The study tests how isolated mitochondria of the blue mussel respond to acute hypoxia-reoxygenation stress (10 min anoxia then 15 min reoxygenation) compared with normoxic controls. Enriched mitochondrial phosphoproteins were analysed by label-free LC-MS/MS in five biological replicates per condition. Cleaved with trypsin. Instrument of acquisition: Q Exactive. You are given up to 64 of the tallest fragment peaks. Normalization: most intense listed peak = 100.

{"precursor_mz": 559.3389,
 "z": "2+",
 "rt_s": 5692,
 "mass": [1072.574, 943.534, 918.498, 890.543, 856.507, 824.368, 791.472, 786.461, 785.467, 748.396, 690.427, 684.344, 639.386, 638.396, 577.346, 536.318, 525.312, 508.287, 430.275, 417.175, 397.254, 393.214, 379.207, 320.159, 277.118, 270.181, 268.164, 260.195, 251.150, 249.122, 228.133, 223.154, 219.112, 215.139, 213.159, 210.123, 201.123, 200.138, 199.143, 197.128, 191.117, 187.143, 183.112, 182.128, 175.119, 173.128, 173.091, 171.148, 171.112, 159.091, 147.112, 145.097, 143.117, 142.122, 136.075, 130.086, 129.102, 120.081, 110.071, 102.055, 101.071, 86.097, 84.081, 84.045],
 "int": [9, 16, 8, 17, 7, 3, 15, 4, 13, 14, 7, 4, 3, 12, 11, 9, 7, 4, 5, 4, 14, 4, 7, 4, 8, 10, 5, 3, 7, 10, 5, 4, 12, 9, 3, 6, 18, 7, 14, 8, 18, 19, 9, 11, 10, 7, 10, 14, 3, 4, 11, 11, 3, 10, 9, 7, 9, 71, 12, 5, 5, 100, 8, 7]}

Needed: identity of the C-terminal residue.
That is arginine (R).

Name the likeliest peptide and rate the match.
QVVTLFAIAR
Chance of being right: 0.99

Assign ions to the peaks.
y1 (175.119), y4 (430.275), y5 (577.346), y6 (690.427), y7 (791.472), y8 (890.543), b2 (228.133), b2-H2O (210.123), a1 (101.071), a2 (200.138), imm Q-NH3 (84.045), imm L/I (86.097), imm F (120.081)
Apparently also in the isolation window: VVAVPDLTFR (2+), giving b2 (199.143), b3 (270.181), y4 (536.318), y6 (748.396), y8 (918.498)